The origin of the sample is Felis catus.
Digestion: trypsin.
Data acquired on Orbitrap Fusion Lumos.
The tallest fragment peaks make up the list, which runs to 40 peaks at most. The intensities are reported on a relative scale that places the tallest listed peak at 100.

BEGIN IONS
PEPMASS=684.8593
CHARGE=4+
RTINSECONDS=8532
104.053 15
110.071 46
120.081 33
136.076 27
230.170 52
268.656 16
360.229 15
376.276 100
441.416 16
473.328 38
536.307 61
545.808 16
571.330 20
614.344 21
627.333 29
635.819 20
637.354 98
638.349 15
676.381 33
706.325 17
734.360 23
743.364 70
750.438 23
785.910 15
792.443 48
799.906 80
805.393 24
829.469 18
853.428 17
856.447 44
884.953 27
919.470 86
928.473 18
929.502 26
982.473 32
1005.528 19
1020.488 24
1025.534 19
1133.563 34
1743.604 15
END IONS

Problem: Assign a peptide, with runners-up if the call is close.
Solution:
  [TMT6plex]-TEDMVSQLHTNLLGSMLTC[Carbamidomethyl]K[TMT6plex] | 0.99

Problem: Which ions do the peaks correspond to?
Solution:
imm(M): 104.053
imm(H): 110.071
cleaved tag: 230.170
y2(2+): 268.656
y1: 376.276
y2: 536.307
b9(2+): 635.819
y3: 637.354
b4: 706.325
b11-H2O(2+): 734.360
b11(2+): 743.364
y4: 750.438
b12(2+): 799.906
b5: 805.393
b13(2+): 856.447
b14(2+): 884.953
b15-H2O(2+): 919.470
b15(2+): 928.473
b7: 1020.488
y7: 1025.534
b8: 1133.563

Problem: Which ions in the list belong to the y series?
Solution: y1, y2, y3, y4 and y7.

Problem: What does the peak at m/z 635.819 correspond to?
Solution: The identity of the m/z 635.819 peak is b9(2+): the first 9 residues (TEDMVSQLH), charge 2+.

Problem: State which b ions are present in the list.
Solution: b4, b5, b7, b8, b9, b11, b12, b13, b14 and b15.